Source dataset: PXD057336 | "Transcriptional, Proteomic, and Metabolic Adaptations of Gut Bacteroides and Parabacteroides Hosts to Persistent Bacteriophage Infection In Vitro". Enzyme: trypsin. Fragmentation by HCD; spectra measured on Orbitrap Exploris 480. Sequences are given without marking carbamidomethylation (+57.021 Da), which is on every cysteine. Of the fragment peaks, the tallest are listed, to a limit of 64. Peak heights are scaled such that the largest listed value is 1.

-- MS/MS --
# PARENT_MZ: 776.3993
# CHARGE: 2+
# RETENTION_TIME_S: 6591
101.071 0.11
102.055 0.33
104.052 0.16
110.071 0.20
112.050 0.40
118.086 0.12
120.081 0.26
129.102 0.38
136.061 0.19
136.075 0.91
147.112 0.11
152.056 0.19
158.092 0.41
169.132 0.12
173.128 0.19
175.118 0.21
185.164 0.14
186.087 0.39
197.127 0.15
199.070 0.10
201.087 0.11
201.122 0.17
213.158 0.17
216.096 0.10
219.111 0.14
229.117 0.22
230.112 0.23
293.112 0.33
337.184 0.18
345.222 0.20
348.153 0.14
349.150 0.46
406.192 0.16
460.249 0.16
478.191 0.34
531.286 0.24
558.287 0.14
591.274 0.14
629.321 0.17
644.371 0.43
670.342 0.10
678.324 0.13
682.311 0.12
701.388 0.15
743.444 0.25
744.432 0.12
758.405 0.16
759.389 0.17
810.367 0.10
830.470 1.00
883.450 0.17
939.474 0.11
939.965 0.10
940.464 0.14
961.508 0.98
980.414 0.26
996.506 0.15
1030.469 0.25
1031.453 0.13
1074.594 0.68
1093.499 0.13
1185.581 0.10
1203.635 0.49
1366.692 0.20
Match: NAYELMSVIADVAR
Posterior probability: 90%
Calculated monoisotopic mass: 1550.7763 Da
Bonds covered: 11 of 13
Neutral mass: 1550.784 Da
Residues whose order the peaks leave open: N1-A2, V12-A13
What each peak is: 102.055 imm(E); 104.052 imm(M); 136.075 imm(Y); 158.092 a2; 175.118 y1; 185.164 internal VI-CO; 186.087 b2; 213.158 internal VI; 293.112 internal YE; 345.222 y3; 349.150 b3; 406.192 internal YEL; 460.249 y4; 478.191 b4; 531.286 y5; 591.274 b5; 644.371 y6; 743.444 y7; 830.470 y8; 961.508 y9; 1074.594 y10; 1203.635 y11; 1366.692 y12